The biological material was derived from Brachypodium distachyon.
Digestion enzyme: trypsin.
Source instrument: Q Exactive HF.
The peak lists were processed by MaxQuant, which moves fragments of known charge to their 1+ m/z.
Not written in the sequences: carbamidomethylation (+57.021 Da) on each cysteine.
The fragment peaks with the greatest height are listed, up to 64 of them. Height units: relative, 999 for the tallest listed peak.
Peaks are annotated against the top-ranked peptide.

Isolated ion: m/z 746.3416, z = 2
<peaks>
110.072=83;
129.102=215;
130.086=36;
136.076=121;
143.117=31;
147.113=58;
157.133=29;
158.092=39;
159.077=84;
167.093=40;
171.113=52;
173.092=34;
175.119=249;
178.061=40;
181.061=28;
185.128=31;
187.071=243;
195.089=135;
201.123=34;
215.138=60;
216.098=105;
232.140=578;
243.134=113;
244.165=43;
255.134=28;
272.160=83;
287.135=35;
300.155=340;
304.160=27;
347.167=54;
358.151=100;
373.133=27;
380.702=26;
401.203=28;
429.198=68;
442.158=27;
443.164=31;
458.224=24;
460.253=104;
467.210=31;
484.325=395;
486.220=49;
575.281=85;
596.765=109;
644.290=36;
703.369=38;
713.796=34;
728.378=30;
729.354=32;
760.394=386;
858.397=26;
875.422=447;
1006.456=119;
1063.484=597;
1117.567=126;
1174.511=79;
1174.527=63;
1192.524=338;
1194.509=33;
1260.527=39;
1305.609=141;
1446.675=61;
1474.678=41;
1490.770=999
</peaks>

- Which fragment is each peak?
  {"175.119": "y1 +R", "232.140": "y2 +G", "347.167": "y3 +D", "460.253": "y4 +L", "575.281": "y5 +D", "703.369": "y6 +K", "760.394": "y7 +G", "380.702": "y7++", "875.422": "y8 +N(deam)", "1006.456": "y9 +M", "1063.484": "y10 +G", "1192.524": "y11 +E", "596.765": "y11++", "1305.609": "y12 +I", "187.071": "b2 +DA", "300.155": "b3 +I", "429.198": "b4 +E", "486.220": "b5 +G", "158.092": "y1-NH3", "858.397": "y8-NH3", "1174.511": "y11-H2O", "159.077": "a2", "272.160": "a3", "401.203": "a4", "458.224": "a5", "157.133": "internal-AI-CO", "185.128": "internal-AI", "215.138": "internal-IE-CO", "243.134": "internal-IE"}

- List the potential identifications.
  DAIEGMN(deam)GKDLDGR (confidence 0.99)